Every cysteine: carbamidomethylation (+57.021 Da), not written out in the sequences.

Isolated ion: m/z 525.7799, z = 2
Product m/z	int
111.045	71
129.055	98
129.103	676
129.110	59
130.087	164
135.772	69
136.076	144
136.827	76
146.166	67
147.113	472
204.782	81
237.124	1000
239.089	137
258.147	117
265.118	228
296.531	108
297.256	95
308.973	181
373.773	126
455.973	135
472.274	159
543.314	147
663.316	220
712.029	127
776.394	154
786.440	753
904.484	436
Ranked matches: {"TYDKAPVEK": "99%"}
Taxon: Homo sapiens; Stretches of unproven order: T1-Y2, D3-K4, P6-E8
Annotation: y1 +K (147.113) | y4 +PVE (472.274) | y5 +A (543.314) | y7 +DK (786.440) | b2 +TY (265.118) | y1-H2O (129.103) | y1-NH3 (130.087) | y2-H2O (258.147) | a2 (237.124) | imm(Y) (136.076)

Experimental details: Sample species: Homo sapiens. The spectra were recorded with HCD fragmentation.